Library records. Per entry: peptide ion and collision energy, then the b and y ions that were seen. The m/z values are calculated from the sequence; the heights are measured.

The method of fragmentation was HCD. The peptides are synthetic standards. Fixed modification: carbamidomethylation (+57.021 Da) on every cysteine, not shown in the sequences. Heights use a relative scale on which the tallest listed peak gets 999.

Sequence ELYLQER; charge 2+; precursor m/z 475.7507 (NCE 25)
175.119 92 y1
243.134 206 b2
273.156 60 y4^2
304.162 281 y2
354.687 329 y5^2
406.197 48 b3
411.229 21 y6^2
432.220 999 y3
519.281 5 b4
545.304 833 y4
647.340 1 b5
708.367 874 y5
821.452 24 y6

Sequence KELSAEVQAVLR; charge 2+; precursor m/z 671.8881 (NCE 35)
175.119 263 y1
258.145 187 b2
288.203 79 y2
371.229 247 b3
387.271 51 y3
458.261 25 b4
458.309 111 y4
529.298 59 b5
586.367 237 y5
658.341 57 b6
685.436 381 y6
757.409 36 b7
814.478 365 y7
885.515 463 y8
956.505 35 b9
972.547 999 y9
1055.573 23 b10
1085.631 995 y10
1168.657 13 b11
1214.674 532 y11

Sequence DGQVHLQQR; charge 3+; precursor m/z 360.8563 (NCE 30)
173.056 129 b2
175.119 243 y1
216.122 22 y3^2
269.124 23 b5^2
272.664 10 y4^2
301.114 36 b3
303.178 345 y2
341.193 999 y5^2
390.727 300 y6^2
431.236 593 y3
454.757 8 y7^2
483.267 587 y8^2
537.242 10 b5
544.320 873 y4
681.379 507 y5
780.448 130 y6

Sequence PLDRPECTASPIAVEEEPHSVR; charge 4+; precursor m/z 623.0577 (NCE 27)
175.119 190 y1
211.144 350 b2
298.169 411 y5^2
361.219 216 y3
454.905 469 y12^3
485.227 462 b8^2
491.733 254 y8^2
520.745 560 b9^2
541.267 307 y9^2
541.278 307 y15^3
564.261 725 b10^2
576.786 583 y10^2
595.331 927 y5
612.788 297 b11^2
633.328 249 y11^2
669.330 471 b12^2
681.854 999 y12^2
704.848 762 b13^2
710.337 200 b19^3
724.374 391 y6
725.370 546 y13^2
754.382 271 b14^2
760.362 309 y20^3
811.413 216 y15^2
818.904 195 b15^2
853.416 493 y7
982.459 753 y8
1040.483 386 b9
1081.527 319 y9
1127.515 474 b10

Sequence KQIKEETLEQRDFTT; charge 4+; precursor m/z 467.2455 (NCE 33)
120.066 999 y1
221.113 55 y2
257.161 56 b2
314.195 16 b5^2
370.245 151 b3
378.716 27 b6^2
429.240 70 b7^2
461.925 29 b11^3
485.782 50 b8^2
498.340 28 b4
500.267 341 b12^3
549.290 27 b13^3
550.303 39 b9^2
749.897 208 b12^2
756.425 33 b6
823.431 112 b13^2
857.473 54 b7

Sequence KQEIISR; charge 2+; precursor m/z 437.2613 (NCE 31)
175.119 198 y1
257.161 60 b2
262.151 100 y2
373.214 22 y6^2
375.235 159 y3
386.203 27 b3
488.319 216 y4
617.362 823 y5
745.420 999 y6

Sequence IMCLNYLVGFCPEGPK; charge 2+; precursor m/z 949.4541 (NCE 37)
147.113 190 y1
244.166 294 y2
245.132 108 b2
301.187 599 y3
405.162 363 b3
527.282 999 y5
687.313 400 y6
834.381 74 y7
891.403 804 y8
990.471 584 y9
1103.555 287 y10
1266.619 79 y11
1380.662 179 y12

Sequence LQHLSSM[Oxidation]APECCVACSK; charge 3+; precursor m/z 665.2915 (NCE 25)
147.113 22 y1
234.145 103 y2
242.150 35 b2
362.659 31 y6^2
379.209 50 b3
394.175 128 y3
407.200 151 b7^2
442.718 128 b8^2
465.213 175 y4
491.245 63 b9^2
492.293 39 b4
555.722 999 y9^2
564.281 107 y5
579.325 30 b5
591.241 143 y10^2
635.781 34 b11^2
724.312 171 y6
765.331 27 b13^2
813.392 146 b7
876.862 27 y15^2
1013.385 99 y8
1110.438 352 y9
1181.475 34 y10

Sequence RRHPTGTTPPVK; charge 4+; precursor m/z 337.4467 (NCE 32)
147.113 585 y1
157.108 23 b2^2
172.121 21 y3^2
216.794 19 b5^3
220.647 281 y4^2
225.638 187 b3^2
246.181 377 y2
274.164 32 b4^2
313.210 156 b2
324.688 120 b5^2
343.234 999 y3
353.199 386 b6^2
403.723 300 b7^2
440.287 320 y4
450.268 40 b3
454.246 124 b8^2

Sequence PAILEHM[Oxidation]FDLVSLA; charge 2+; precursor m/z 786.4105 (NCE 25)
203.139 326 y2
282.181 128 b3
290.171 265 y3
389.239 83 y4
535.752 519 b9^2
592.294 999 b10^2
641.829 680 b11^2
685.345 963 b12^2
741.887 129 b13^2
1070.498 224 b9
1183.582 383 b10
1282.650 571 b11
1369.682 201 b12

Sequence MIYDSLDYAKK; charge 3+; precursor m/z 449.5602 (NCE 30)
147.113 539 y1
245.132 370 b2
255.158 143 y4^2
275.208 290 y2
312.671 51 y5^2
346.245 345 y3
408.195 42 b3
412.729 227 y7^2
470.243 216 y8^2
509.308 594 y4
523.222 52 b4
551.774 779 y9^2
608.316 203 y10^2
610.254 79 b5
624.335 939 y5
737.419 276 y6
824.451 931 y7
939.478 999 y8
1102.542 264 y9